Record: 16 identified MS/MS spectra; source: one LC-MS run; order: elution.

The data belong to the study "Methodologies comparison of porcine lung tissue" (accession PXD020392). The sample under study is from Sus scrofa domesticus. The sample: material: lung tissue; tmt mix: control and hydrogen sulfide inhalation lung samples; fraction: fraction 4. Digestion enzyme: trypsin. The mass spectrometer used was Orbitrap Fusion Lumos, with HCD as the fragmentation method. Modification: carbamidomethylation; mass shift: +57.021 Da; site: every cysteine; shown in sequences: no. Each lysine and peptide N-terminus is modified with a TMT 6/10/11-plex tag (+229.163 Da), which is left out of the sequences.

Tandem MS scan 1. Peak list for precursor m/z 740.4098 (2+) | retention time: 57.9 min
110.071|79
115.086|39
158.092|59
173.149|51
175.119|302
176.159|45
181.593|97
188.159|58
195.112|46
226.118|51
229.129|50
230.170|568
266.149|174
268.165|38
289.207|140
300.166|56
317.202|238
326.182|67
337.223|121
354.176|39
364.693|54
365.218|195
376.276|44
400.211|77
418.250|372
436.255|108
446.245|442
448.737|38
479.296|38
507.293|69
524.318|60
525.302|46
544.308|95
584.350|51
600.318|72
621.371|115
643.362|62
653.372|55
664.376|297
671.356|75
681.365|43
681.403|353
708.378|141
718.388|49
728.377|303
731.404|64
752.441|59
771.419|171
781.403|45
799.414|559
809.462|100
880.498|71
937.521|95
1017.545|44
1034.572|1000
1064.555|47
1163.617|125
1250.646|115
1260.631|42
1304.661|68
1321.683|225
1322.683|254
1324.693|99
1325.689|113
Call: SEPGAGAPPAVAAR [confident, 99%]
Modified residues: only the fixed ones
Formula: C61[13C]4H107N18[15N]O20
Share of listed intensity explained: 74%
Precursor neutral mass: 1478.805 Da
Fragment matches: 175.12 -> y1 +R, 584.35 -> y6, 681.40 -> y7 +P, 752.44 -> y8 +A, 809.46 -> y9 +G, 880.50 -> y10 +A, 937.52 -> y11 +G, 1034.57 -> y12 +P, 317.20 -> b1 +S, 446.25 -> b2 +E, 600.32 -> b4 +PG, 671.36 -> b5 +A, 728.38 -> b6 +G, 799.41 -> b7 +A, 1064.56 -> b10 +PPA, 1163.62 -> b11 +V, 158.09 -> y1-17, 229.13 -> y2-17, 300.17 -> y3-17, 664.38 -> y7-17, 1017.55 -> y12-17, 781.40 -> b7-18, 289.21 -> a1, 418.25 -> a2, 643.36 -> a5, 771.42 -> a7, 731.40 -> prec-18^2+, 195.11 -> int(PP), 226.12 -> int(PGA), 266.15 -> int(APP), 268.17 -> int(PAV), 354.18 -> int(PGAGA), 365.22 -> int(PPAV), 436.26 -> int(PPAVA), 507.29 -> int(PPAVAA), 230.17 -> whole tag

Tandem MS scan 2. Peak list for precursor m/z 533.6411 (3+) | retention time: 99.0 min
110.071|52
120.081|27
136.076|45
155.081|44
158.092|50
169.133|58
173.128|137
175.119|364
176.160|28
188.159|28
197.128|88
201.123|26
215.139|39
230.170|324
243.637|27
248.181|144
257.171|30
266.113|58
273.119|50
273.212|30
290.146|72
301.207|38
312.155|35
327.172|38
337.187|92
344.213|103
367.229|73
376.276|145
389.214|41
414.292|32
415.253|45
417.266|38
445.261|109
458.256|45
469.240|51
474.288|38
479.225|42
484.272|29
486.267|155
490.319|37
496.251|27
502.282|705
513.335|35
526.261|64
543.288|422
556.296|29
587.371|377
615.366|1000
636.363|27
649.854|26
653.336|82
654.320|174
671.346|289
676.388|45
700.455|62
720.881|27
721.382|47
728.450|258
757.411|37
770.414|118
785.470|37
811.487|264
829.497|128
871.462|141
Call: NTGLITVQGPVDR [confident, 99%]
Modified residues: only the fixed ones
Formula: C66[13C]4H120N19[15N]O22
Share of listed intensity explained: 82%
Precursor neutral mass: 1597.901 Da
Fragment matches: 175.12 -> y1 +R, 290.15 -> y2 +D, 389.21 -> y3 +V, 486.27 -> y4 +P, 243.64 -> y4^2+, 543.29 -> y5 +G, 671.35 -> y6 +Q, 770.41 -> y7 +V, 871.46 -> y8 +T, 344.21 -> b1 +N, 445.26 -> b2 +T, 502.28 -> b3 +G, 615.37 -> b4 +L, 728.45 -> b5 +I, 829.50 -> b6 +T, 158.09 -> y1-17, 273.12 -> y2-17, 469.24 -> y4-17, 526.26 -> y5-17, 653.34 -> y6-18, 654.32 -> y6-17, 327.17 -> y6-18^2+, 484.27 -> b3-18, 811.49 -> b6-18, 417.27 -> a2, 474.29 -> a3, 587.37 -> a4, 700.46 -> a5, 155.08 -> int(GP), 169.13 -> int(PV-28), 173.13 -> int(TV-28), 197.13 -> int(PV), 201.12 -> int(TV), 215.14 -> int(IT), 312.16 -> int(PVD), 230.17 -> whole tag

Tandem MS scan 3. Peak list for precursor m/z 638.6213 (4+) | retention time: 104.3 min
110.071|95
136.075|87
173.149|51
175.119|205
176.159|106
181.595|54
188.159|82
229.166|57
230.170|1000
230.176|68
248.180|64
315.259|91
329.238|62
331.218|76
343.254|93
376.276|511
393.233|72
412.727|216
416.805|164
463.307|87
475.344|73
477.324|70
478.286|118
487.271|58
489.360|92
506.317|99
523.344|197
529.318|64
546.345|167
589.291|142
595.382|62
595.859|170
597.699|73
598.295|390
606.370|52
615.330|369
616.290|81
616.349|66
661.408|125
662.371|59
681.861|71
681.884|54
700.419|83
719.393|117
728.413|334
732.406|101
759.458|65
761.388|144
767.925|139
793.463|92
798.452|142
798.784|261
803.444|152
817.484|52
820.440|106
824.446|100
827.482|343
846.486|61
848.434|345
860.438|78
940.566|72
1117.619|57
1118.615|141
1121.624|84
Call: LSESDKEDELDKVK [probable, 90%]
Modified residues: only the fixed ones
Formula: C100[13C]16H195N21[15N]4O37
Share of listed intensity explained: 26%
Precursor neutral mass: 2550.456 Da
Fragment matches: 376.28 -> y1 +K, 475.34 -> y2 +V, 416.81 -> y3^2+ +K, 595.38 -> y6^2+ +ELD, 597.70 -> y9^3+ +KED, 343.25 -> b1 +L, 761.39 -> b5, 681.86 -> b8^2+ +KED, 860.44 -> b11^2+ +ELD, 315.26 -> a1, 230.17 -> whole tag

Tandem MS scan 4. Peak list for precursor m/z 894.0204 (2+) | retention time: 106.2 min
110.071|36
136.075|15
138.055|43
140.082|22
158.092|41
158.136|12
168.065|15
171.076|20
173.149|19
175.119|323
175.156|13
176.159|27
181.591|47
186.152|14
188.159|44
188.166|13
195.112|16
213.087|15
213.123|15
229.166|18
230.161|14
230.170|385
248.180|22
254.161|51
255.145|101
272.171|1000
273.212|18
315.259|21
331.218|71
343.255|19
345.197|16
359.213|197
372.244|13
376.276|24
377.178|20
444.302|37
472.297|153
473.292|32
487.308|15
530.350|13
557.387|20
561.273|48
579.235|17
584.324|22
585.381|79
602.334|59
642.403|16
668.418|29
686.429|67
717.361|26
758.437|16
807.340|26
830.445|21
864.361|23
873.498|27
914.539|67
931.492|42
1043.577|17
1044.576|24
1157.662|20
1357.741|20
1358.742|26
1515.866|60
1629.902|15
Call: ELLTLDEKDPR [confident, 99%]
Modified residues: only the fixed ones
Formula: C73[13C]8H137N17[15N]2O25
Share of listed intensity explained: 77%
Precursor neutral mass: 1786.026 Da
Fragment matches: 175.12 -> y1 +R, 272.17 -> y2 +P, 873.50 -> y5 +EKD, 359.21 -> b1 +E, 472.30 -> b2 +L, 585.38 -> b3 +L, 686.43 -> b4 +T, 914.54 -> b6 +LD, 1043.58 -> b7 +E, 1515.87 -> b9 +KD, 758.44 -> b9^2+, 158.09 -> y1-17, 254.16 -> y2-18, 255.15 -> y2-17, 668.42 -> b4-18, 331.22 -> a1, 444.30 -> a2, 557.39 -> a3, 213.09 -> int(DP), 473.29 -> int(KD), 487.31 -> int(EK), 584.32 -> int(DEK-18), 602.33 -> int(DEK), 717.36 -> int(DEKD), 230.17 -> whole tag

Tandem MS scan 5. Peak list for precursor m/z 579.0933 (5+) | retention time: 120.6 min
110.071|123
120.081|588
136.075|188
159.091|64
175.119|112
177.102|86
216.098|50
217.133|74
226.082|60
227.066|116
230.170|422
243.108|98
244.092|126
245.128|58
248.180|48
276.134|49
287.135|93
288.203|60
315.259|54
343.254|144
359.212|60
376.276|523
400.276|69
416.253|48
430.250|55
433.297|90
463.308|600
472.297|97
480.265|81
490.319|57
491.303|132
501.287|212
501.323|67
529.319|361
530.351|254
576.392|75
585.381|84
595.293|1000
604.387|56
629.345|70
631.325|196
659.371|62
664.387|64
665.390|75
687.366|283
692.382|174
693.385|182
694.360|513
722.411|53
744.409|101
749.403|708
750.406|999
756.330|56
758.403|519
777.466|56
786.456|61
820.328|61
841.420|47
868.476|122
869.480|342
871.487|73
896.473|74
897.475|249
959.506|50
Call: SYDVPPPPM[Oxidation]EPDHPFYSNISK [probable, 90%]
Modified residues: oxidation on M9
Formula: C127[13C]8H197N27[15N]2O39S
Share of listed intensity explained: 36%
Precursor neutral mass: 2890.430 Da
Fragment matches: 376.28 -> y1 +K, 463.31 -> y2 +S, 576.39 -> y3 +I, 777.47 -> y5 +SN, 480.27 -> b2 +SY, 595.29 -> b3 +D, 694.36 -> b4 +V, 110.07 -> imm(H), 120.08 -> imm(F), 136.08 -> imm(Y), 230.17 -> whole tag

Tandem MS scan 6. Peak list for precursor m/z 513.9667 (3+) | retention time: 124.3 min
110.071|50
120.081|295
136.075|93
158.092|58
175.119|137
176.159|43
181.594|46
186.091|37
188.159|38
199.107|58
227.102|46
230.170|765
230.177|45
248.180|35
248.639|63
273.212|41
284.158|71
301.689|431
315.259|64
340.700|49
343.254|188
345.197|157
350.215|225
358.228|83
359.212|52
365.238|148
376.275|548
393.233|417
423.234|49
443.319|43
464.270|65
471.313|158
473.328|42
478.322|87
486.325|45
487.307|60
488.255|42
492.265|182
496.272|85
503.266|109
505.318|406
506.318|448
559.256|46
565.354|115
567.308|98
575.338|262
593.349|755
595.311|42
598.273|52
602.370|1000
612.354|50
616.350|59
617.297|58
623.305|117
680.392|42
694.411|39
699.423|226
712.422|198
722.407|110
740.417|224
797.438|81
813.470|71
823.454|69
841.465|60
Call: YLSFTPPEK [confident, 99%]
Modified residues: only the fixed ones
Formula: C68[13C]8H116N12[15N]2O19
Share of listed intensity explained: 72%
Precursor neutral mass: 1538.878 Da
Fragment matches: 376.28 -> y1 +K, 505.32 -> y2 +E, 602.37 -> y3 +P, 301.69 -> y3^2+, 699.42 -> y4 +P, 350.22 -> y4^2+, 393.23 -> b1 +Y, 506.32 -> b2 +L, 593.35 -> b3 +S, 740.42 -> b4 +F, 841.47 -> b5 +T, 487.31 -> y2-18, 575.34 -> b3-18, 722.41 -> b4-18, 823.45 -> b5-18, 365.24 -> a1, 478.32 -> a2, 565.35 -> a3, 712.42 -> a4, 813.47 -> a5, 199.11 -> int(TP), 227.10 -> int(PE), 120.08 -> imm(F), 136.08 -> imm(Y), 230.17 -> whole tag

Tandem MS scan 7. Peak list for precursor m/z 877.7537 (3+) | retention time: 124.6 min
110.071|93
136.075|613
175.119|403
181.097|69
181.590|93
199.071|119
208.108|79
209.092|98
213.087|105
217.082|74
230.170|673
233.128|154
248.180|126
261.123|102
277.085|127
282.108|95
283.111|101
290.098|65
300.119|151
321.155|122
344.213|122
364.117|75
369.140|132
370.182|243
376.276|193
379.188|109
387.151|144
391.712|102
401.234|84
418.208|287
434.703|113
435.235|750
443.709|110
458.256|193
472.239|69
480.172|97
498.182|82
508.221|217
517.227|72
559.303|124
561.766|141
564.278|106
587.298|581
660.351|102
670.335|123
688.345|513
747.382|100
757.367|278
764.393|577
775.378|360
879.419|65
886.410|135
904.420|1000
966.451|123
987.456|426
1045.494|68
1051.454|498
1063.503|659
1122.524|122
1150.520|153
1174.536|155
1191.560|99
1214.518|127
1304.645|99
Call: NGGETSEM[Oxidation]YLIQPSDSIEPYR [confident, 99%]
Modified residues: oxidation on M8
Formula: C110[13C]4H176N27[15N]O41S
Share of listed intensity explained: 81%
Precursor neutral mass: 2630.239 Da
Fragment matches: 175.12 -> y1 +R, 435.24 -> y3 +PY, 564.28 -> y4 +E, 764.39 -> y6 +SI, 879.42 -> y7 +D, 966.45 -> y8 +S, 1063.50 -> y9 +P, 1191.56 -> y10 +Q, 1304.65 -> y11 +I, 344.21 -> b1 +N, 401.23 -> b2 +G, 458.26 -> b3 +G, 587.30 -> b4 +E, 688.35 -> b5 +T, 775.38 -> b6 +S, 904.42 -> b7 +E, 1051.45 -> b8 +M[Oxidation], 1214.52 -> b9 +Y, 321.16 -> y2-17, 418.21 -> y3-17, 1045.49 -> y9-18, 1174.54 -> y10-17, 670.34 -> b5-18, 757.37 -> b6-18, 886.41 -> b7-18, 987.46 -> b8-64, 1150.52 -> b9-64, 559.30 -> a4, 660.35 -> a5, 747.38 -> a6, 199.07 -> int(SE-18), 217.08 -> int(SE), 233.13 -> int(PY-28), 261.12 -> int(PY), 277.09 -> int(EM[Oxidation]), 282.11 -> int(PSD-18), 290.10 -> int(SDS), 300.12 -> int(PSD), 364.12 -> int(SEM[Oxidation]), 387.15 -> int(PSDS), 136.08 -> imm(Y), 230.17 -> whole tag

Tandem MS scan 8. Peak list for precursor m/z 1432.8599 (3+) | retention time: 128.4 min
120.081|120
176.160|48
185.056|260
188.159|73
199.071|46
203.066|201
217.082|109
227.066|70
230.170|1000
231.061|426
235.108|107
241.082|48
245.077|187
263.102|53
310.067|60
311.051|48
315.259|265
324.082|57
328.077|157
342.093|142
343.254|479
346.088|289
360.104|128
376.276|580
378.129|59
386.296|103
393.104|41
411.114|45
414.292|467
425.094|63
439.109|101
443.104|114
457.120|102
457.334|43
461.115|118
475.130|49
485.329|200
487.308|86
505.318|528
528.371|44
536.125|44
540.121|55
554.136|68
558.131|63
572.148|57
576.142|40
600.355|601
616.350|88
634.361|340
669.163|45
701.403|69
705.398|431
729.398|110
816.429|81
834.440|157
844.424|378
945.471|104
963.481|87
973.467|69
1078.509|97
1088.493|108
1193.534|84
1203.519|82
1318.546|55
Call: LAADEDEDDDEDDDDDDEDDDDDDFDDEEAEEK [confident, 99%]
Modified residues: only the fixed ones
Formula: C162[13C]8H240N36[15N]2O92
Share of listed intensity explained: 84%
Precursor neutral mass: 4295.558 Da
Fragment matches: 376.28 -> y1 +K, 505.32 -> y2 +E, 634.36 -> y3 +E, 705.40 -> y4 +A, 834.44 -> y5 +E, 963.48 -> y6 +E, 1078.51 -> y7 +D, 1193.53 -> y8 +D, 343.25 -> b1 +L, 414.29 -> b2 +A, 485.33 -> b3 +A, 600.36 -> b4 +D, 729.40 -> b5 +E, 844.42 -> b6 +D, 973.47 -> b7 +E, 1088.49 -> b8 +D, 1203.52 -> b9 +D, 1318.55 -> b10 +D, 487.31 -> y2-18, 616.35 -> y3-18, 816.43 -> y5-18, 945.47 -> y6-18, 315.26 -> a1, 386.30 -> a2, 457.33 -> a3, 701.40 -> a5, 203.07 -> int(DD-28), 217.08 -> int(DE-28), 227.07 -> int(DE-18), 231.06 -> int(DD), 235.11 -> int(DF-28), 245.08 -> int(DE), 263.10 -> int(DF), 342.09 -> int(DED-18), 346.09 -> int(DDD), 360.10 -> int(DED), 378.13 -> int(DDF), 461.12 -> int(DDDD), 475.13 -> int(DEDD), 120.08 -> imm(F), 230.17 -> whole tag

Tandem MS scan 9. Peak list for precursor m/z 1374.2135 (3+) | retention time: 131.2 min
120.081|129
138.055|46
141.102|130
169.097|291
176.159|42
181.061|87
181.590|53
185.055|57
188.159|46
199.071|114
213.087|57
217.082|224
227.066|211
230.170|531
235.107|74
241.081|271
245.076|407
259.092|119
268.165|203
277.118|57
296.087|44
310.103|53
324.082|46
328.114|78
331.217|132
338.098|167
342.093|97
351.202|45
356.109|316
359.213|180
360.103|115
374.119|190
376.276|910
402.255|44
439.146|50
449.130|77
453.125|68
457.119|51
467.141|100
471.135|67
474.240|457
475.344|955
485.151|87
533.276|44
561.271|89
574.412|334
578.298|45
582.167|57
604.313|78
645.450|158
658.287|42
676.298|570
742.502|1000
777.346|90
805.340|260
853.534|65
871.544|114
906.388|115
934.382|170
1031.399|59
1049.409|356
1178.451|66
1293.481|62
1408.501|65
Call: EDSDEEDEDDSEEDEEDEEEDEDDFEPAVVK [confident, 99%]
Modified residues: only the fixed ones
Formula: C160[13C]8H244N34[15N]2O84
Share of listed intensity explained: 86%
Precursor neutral mass: 4119.619 Da
Fragment matches: 376.28 -> y1 +K, 475.34 -> y2 +V, 574.41 -> y3 +V, 645.45 -> y4 +A, 742.50 -> y5 +P, 871.54 -> y6 +E, 359.21 -> b1 +E, 474.24 -> b2 +D, 561.27 -> b3 +S, 676.30 -> b4 +D, 805.34 -> b5 +E, 934.38 -> b6 +E, 1049.41 -> b7 +D, 1178.45 -> b8 +E, 1293.48 -> b9 +D, 1408.50 -> b10 +D, 853.53 -> y6-18, 658.29 -> b4-18, 1031.40 -> b7-18, 331.22 -> a1, 533.28 -> a3, 777.35 -> a5, 906.39 -> a6, 141.10 -> int(PA-28), 169.10 -> int(PA), 199.07 -> int(SE-18), 217.08 -> int(SE), 227.07 -> int(DE-18), 241.08 -> int(EE-18), 245.08 -> int(DE), 259.09 -> int(EE), 268.17 -> int(PAV), 277.12 -> int(FE), 342.09 -> int(DED-18), 356.11 -> int(DEE-18), 360.10 -> int(DED), 374.12 -> int(DEE), 120.08 -> imm(F), 230.17 -> whole tag

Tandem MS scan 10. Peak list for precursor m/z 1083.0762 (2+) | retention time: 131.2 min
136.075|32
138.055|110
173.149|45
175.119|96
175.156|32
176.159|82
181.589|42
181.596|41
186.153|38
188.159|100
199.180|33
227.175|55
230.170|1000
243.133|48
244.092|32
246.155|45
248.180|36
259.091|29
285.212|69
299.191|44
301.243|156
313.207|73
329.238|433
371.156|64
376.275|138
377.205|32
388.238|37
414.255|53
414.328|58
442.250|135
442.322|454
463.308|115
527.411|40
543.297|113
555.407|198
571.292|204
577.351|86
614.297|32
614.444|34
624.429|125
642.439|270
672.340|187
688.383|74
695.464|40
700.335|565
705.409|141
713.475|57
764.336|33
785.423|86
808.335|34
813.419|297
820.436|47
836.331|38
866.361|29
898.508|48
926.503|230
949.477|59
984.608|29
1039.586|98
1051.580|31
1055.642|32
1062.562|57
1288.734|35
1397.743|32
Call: M[Oxidation]EEEILLLEDQNSK [probable, 90%]
Modified residues: oxidation on M1
Formula: C87[13C]8H159N19[15N]2O33S
Share of listed intensity explained: 47%
Precursor neutral mass: 2164.138 Da
Fragment matches: 376.28 -> y1 +K, 463.31 -> y2 +S, 577.35 -> y3 +N, 705.41 -> y4 +Q, 820.44 -> y5 +D, 949.48 -> y6 +E, 1062.56 -> y7 +L, 1288.73 -> y9 +LL, 377.21 -> b1 +M[Oxidation], 764.34 -> b4 +EEE, 688.38 -> y4-17, 442.25 -> b2-64, 571.29 -> b3-64, 700.34 -> b4-64, 813.42 -> b5-64, 926.50 -> b6-64, 1039.59 -> b7-64, 230.17 -> whole tag

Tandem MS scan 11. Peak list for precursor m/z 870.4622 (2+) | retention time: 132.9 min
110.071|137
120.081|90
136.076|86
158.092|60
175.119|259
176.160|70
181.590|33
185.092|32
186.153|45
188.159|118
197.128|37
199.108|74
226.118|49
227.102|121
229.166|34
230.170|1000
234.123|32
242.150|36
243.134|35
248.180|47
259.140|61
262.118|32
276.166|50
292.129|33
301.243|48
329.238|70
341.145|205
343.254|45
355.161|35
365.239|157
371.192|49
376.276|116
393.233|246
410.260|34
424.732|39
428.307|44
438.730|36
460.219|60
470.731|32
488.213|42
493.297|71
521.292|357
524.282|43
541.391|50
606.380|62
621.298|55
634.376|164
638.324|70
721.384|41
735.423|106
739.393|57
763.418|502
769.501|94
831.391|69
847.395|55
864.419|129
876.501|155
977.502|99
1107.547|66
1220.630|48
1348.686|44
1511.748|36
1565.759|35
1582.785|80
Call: YQLEIPENFTTR [confident, 99%]
Modified residues: only the fixed ones
Formula: C76[13C]4H123N18[15N]O24
Share of listed intensity explained: 71%
Precursor neutral mass: 1738.910 Da
Fragment matches: 175.12 -> y1 +R, 276.17 -> y2 +T, 524.28 -> y4 +FT, 638.32 -> y5 +N, 864.42 -> y7 +PE, 977.50 -> y8 +I, 393.23 -> b1 +Y, 521.29 -> b2 +Q, 634.38 -> b3 +L, 763.42 -> b4 +E, 876.50 -> b5 +I, 158.09 -> y1-17, 259.14 -> y2-17, 621.30 -> y5-17, 847.40 -> y7-17, 365.24 -> a1, 493.30 -> a2, 606.38 -> a3, 735.42 -> a4, 199.11 -> int(PE-28), 227.10 -> int(PE), 234.12 -> int(NF-28), 242.15 -> int(QL), 243.13 -> int(LE), 262.12 -> int(NF), 341.15 -> int(PEN), 371.19 -> int(QLE), 488.21 -> int(PENF), 120.08 -> imm(F), 136.08 -> imm(Y), 230.17 -> whole tag

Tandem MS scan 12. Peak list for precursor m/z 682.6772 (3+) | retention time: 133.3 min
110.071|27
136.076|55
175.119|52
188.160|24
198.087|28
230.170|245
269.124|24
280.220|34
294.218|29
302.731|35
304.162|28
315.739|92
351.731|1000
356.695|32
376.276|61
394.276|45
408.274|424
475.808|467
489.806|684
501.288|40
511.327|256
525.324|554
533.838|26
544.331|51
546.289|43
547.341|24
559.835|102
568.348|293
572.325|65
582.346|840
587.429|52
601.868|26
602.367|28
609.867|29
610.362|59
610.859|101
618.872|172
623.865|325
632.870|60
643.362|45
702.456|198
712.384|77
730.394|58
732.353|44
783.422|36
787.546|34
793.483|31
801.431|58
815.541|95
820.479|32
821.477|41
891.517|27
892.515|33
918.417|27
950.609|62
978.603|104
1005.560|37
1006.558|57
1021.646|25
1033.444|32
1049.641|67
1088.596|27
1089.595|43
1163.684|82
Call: AEAAASALVDADADLEER [probable, 90%]
Modified residues: only the fixed ones
Formula: C82[13C]4H141N22[15N]O34
Share of listed intensity explained: 11%
Precursor neutral mass: 2045.010 Da
Fragment matches: 175.12 -> y1 +R, 304.16 -> y2 +E, 546.29 -> y4 +LE, 732.35 -> y6 +AD, 918.42 -> y8 +AD, 1033.44 -> y9 +D, 501.29 -> b3 +AEA, 572.33 -> b4 +A, 643.36 -> b5 +A, 730.39 -> b6 +S, 801.43 -> b7 +A, 712.38 -> b6-18, 783.42 -> b7-18, 544.33 -> a4, 230.17 -> whole tag

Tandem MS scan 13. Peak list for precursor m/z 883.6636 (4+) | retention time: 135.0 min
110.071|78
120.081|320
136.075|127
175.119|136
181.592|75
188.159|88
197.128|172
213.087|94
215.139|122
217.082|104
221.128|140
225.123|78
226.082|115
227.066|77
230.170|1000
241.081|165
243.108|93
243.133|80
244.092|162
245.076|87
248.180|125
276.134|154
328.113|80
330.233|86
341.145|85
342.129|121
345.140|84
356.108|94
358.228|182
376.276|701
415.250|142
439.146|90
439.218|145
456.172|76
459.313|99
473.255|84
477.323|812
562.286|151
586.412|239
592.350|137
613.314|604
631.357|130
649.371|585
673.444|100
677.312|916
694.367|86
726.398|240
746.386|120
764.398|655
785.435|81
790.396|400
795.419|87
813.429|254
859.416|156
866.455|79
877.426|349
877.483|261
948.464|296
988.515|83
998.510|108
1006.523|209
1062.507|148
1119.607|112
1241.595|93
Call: QGM[Oxidation]DLSANQDEETDQETFQLEIDGDTK [confident, 99%]
Modified residues: oxidation on M3
Formula: C140[13C]8H233N35[15N]2O60S
Share of listed intensity explained: 79%
Precursor neutral mass: 3530.625 Da
Fragment matches: 376.28 -> y1 +K, 477.32 -> y2 +T, 592.35 -> y3 +D, 649.37 -> y4 +G, 764.40 -> y5 +D, 877.48 -> y6 +I, 1006.52 -> y7 +E, 1119.61 -> y8 +L, 358.23 -> b1 +Q, 415.25 -> b2 +G, 562.29 -> b3 +M[Oxidation], 677.31 -> b4 +D, 790.40 -> b5 +L, 877.43 -> b6 +S, 948.46 -> b7 +A, 1062.51 -> b8 +N, 459.31 -> y2-18, 631.36 -> y4-18, 746.39 -> y5-18, 988.52 -> y7-18, 613.31 -> b4-64, 726.40 -> b5-64, 813.43 -> b6-64, 859.42 -> b6-18, 998.51 -> b8-64, 1241.60 -> b10-64, 330.23 -> a1, 215.14 -> int(LE-28), 217.08 -> int(TD), 225.12 -> int(LE-18), 227.07 -> int(DE-18), 243.11 -> int(NQ), 243.13 -> int(LE), 244.09 -> int(QD), 245.08 -> int(DE), 276.13 -> int(FQ), 345.14 -> int(TDQ), 120.08 -> imm(F), 230.17 -> whole tag

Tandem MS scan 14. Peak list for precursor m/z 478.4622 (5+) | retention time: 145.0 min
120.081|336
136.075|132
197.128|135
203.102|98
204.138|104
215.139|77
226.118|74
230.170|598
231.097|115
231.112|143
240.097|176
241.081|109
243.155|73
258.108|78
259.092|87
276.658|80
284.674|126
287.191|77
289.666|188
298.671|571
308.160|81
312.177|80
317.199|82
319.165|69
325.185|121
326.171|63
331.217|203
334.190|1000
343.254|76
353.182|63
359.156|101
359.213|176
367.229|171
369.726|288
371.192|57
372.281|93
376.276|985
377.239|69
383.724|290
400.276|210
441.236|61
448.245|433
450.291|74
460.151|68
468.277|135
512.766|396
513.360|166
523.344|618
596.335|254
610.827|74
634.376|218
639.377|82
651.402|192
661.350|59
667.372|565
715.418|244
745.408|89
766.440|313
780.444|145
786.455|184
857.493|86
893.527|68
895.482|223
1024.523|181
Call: HTQAVEELTEQLEQFK [confident, 99%]
Modified residues: only the fixed ones
Formula: C100[13C]8H172N24[15N]2O34
Share of listed intensity explained: 74%
Precursor neutral mass: 2387.275 Da
Fragment matches: 376.28 -> y1 +K, 523.34 -> y2 +F, 651.40 -> y3 +Q, 780.44 -> y4 +E, 893.53 -> y5 +L, 367.23 -> b1 +H, 468.28 -> b2 +T, 596.34 -> b3 +Q, 298.67 -> b3^2+, 667.37 -> b4 +A, 334.19 -> b4^2+, 766.44 -> b5 +V, 383.72 -> b5^2+, 895.48 -> b6 +E, 448.25 -> b6^2+, 1024.52 -> b7 +E, 512.77 -> b7^2+, 634.38 -> y3-17, 289.67 -> b3-18^2+, 325.19 -> b4-18^2+, 610.83 -> b9-18^2+, 639.38 -> a4, 197.13 -> int(LT-18), 203.10 -> int(TE-28), 215.14 -> int(LT), 231.10 -> int(TE), 240.10 -> int(EQ-18), 241.08 -> int(EE-18), 258.11 -> int(EQ), 259.09 -> int(EE), 353.18 -> int(EQL-18), 359.16 -> int(TEQ), 371.19 -> int(EQL), 120.08 -> imm(F), 230.17 -> whole tag

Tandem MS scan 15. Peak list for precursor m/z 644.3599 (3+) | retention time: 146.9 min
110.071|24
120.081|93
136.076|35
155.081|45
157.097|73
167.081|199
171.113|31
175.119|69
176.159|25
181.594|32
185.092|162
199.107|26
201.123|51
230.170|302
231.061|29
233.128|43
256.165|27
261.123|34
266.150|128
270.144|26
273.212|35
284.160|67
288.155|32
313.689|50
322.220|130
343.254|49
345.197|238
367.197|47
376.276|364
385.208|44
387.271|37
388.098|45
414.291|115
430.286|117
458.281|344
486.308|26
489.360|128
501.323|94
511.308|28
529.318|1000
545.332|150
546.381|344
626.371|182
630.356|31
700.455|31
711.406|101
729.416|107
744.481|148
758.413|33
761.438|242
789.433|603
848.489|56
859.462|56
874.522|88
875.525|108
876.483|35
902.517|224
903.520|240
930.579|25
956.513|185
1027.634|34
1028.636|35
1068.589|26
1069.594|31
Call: IAMPSFVPTQQDVLR [probable, 90%]
Modified residues: only the fixed ones
Formula: C84[13C]4H144N21[15N]O24S
Share of listed intensity explained: 19%
Precursor neutral mass: 1930.058 Da
Fragment matches: 175.12 -> y1 +R, 387.27 -> y3 +VL, 630.36 -> y5 +QD, 758.41 -> y6 +Q, 859.46 -> y7 +T, 956.51 -> y8 +P, 343.25 -> b1 +I, 414.29 -> b2 +A, 545.33 -> b3 +M, 729.42 -> b5 +PS, 876.48 -> b6 +F, 711.41 -> b5-18, 848.49 -> a6, 120.08 -> imm(F), 230.17 -> whole tag
Looks chimeric with: DLAPYLPSVTPGLK (3+), giving 376.28 -> y1, 458.28 -> b2, 489.36 -> y2, 529.32 -> b3, 546.38 -> y3, 626.37 -> b4, 744.48 -> y5, 789.43 -> b5, 902.52 -> b6, 930.58 -> y7, 1027.63 -> y8

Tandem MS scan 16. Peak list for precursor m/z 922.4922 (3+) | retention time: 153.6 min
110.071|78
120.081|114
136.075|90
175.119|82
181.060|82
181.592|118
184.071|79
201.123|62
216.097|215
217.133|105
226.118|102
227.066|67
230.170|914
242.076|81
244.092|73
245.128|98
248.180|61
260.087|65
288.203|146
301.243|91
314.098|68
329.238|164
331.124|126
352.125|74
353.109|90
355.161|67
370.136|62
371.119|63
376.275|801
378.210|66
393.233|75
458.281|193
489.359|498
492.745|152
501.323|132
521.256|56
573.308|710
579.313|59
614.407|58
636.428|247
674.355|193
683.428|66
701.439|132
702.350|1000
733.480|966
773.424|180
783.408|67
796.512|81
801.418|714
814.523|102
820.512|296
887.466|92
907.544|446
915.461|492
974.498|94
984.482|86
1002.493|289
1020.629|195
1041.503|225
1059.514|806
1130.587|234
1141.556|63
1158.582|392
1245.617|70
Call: VEDEVNSGVSQDGSLLSSPFLK [confident, 99%]
Modified residues: only the fixed ones
Formula: C115[13C]8H199N27[15N]2O42
Share of listed intensity explained: 83%
Precursor neutral mass: 2764.455 Da
Fragment matches: 376.28 -> y1 +K, 489.36 -> y2 +L, 636.43 -> y3 +F, 733.48 -> y4 +P, 820.51 -> y5 +S, 907.54 -> y6 +S, 1020.63 -> y7 +L, 329.24 -> b1 +V, 458.28 -> b2 +E, 573.31 -> b3 +D, 702.35 -> b4 +E, 801.42 -> b5 +V, 915.46 -> b6 +N, 1002.49 -> b7 +S, 1059.51 -> b8 +G, 1158.58 -> b9 +V, 1245.62 -> b10 +S, 783.41 -> b5-18, 984.48 -> b7-18, 1041.50 -> b8-18, 1141.56 -> b9-17, 301.24 -> a1, 674.36 -> a4, 773.42 -> a5, 887.47 -> a6, 974.50 -> a7, 1130.59 -> a9, 201.12 -> int(SL), 216.10 -> int(SQ), 217.13 -> int(PF-28), 242.08 -> int(DGS-18), 244.09 -> int(QD), 245.13 -> int(PF), 260.09 -> int(DGS), 331.12 -> int(SQD), 120.08 -> imm(F), 230.17 -> whole tag